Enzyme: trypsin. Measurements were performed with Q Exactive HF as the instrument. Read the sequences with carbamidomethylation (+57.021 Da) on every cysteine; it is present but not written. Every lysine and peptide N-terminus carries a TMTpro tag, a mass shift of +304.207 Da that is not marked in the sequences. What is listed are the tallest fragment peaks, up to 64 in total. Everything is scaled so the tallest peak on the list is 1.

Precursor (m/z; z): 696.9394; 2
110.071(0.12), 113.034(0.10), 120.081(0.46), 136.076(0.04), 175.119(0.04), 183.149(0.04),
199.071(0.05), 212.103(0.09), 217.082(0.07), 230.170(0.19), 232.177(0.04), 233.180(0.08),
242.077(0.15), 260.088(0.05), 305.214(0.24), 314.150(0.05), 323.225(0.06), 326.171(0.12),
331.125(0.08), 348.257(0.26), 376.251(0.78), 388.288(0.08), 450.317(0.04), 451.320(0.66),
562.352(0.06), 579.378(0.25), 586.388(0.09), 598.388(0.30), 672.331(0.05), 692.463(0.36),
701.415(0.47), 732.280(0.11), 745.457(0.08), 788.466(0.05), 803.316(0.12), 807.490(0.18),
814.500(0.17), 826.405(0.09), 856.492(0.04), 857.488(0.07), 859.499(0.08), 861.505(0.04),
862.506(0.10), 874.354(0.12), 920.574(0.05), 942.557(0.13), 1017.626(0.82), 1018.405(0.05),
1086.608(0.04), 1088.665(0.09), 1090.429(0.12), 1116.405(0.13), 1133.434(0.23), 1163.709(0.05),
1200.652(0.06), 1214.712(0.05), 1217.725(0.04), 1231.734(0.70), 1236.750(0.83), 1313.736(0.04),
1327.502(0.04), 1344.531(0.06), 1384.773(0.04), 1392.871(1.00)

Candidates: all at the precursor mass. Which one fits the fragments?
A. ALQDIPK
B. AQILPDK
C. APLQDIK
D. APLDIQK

Choose D, APLDIQK.

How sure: near certain
Fragment assignments: y(1) = 451.320 | y(2) = 579.378 | y(3) = 692.463 | y(4) = 807.490 | y(5) = 920.574 | y(6) = 1017.626 | b(1) = 376.251 | b(3) = 586.388 | b(4) = 701.415 | b(5) = 814.500 | b(6) = 942.557 | y(2)-NH3 = 562.352 | a(1) = 348.257 | prec = 1392.871 | int PLD = 326.171 | intact tag = 305.214